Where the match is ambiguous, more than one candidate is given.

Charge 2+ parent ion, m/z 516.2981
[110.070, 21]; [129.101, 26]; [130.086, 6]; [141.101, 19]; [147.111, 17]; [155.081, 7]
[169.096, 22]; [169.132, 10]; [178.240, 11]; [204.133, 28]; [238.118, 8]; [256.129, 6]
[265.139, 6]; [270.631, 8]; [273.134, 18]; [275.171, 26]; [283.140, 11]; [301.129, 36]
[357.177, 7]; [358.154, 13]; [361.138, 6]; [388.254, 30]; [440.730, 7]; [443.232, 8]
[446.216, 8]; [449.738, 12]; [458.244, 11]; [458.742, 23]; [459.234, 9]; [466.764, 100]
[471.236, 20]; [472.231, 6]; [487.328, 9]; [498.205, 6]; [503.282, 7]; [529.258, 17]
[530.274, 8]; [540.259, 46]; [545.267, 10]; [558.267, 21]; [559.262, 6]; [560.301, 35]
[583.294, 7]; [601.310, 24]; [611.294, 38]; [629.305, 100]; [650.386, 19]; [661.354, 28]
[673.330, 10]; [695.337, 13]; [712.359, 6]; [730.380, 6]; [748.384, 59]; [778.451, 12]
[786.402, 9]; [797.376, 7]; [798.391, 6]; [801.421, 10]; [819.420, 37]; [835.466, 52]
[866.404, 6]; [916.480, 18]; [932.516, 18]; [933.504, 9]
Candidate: VPGQYVQIK (prob. 0.99)
Modifications: none; Calculated mass: 1030.5811 Da; Bonds covered: 7 of 8; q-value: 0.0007; Source protein: Uncharacterized protein (I4F81_007068, A0ACC3C3Y6); Measured neutral mass: 1030.582 Da; Stretches of unproven order: Q7-I8
Ion assignments:
[110.070, 21] (unknown); [129.101, 26] (y1-18); [130.086, 6] (y1-17); [141.101, 19] (unknown); [147.111, 17] (y1); [155.081, 7] (unknown)
[169.096, 22] (unknown); [169.132, 10] (a2); [178.240, 11] (unknown); [204.133, 28] (unknown); [238.118, 8] (unknown); [256.129, 6] (unknown)
[265.139, 6] (unknown); [270.631, 8] (unknown); [273.134, 18] (unknown); [275.171, 26] (unknown); [283.140, 11] (int(PGQ)); [301.129, 36] (unknown)
[357.177, 7] (unknown); [358.154, 13] (unknown); [361.138, 6] (unknown); [388.254, 30] (y3); [440.730, 7] (unknown); [443.232, 8] (unknown)
[446.216, 8] (unknown); [449.738, 12] (unknown); [458.244, 11] (y8-17^2+); [458.742, 23] (unknown); [459.234, 9] (unknown); [466.764, 100] (y8^2+)
[471.236, 20] (unknown); [472.231, 6] (unknown); [487.328, 9] (y4); [498.205, 6] (unknown); [503.282, 7] (unknown); [529.258, 17] (unknown)
[530.274, 8] (unknown); [540.259, 46] (unknown); [545.267, 10] (b5); [558.267, 21] (unknown); [559.262, 6] (unknown); [560.301, 35] (unknown)
[583.294, 7] (unknown); [601.310, 24] (unknown); [611.294, 38] (unknown); [629.305, 100] (unknown); [650.386, 19] (y5); [661.354, 28] (unknown)
[673.330, 10] (int(PGQYVQ)); [695.337, 13] (unknown); [712.359, 6] (unknown); [730.380, 6] (unknown); [748.384, 59] (unknown); [778.451, 12] (y6)
[786.402, 9] (unknown); [797.376, 7] (unknown); [798.391, 6] (unknown); [801.421, 10] (unknown); [819.420, 37] (unknown); [835.466, 52] (y7)
[866.404, 6] (unknown); [916.480, 18] (unknown); [932.516, 18] (y8); [933.504, 9] (unknown)

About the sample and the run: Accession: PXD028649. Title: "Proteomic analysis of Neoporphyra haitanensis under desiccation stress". The biological material was derived from Pyropia haitanensis. Conditions of this sample: material: thalli; treatment: desiccation to 5% relative water content. Proteins were subjected to digestion with trypsin. Acquisition details: instrument Orbitrap Fusion Lumos, fragmentation HCD.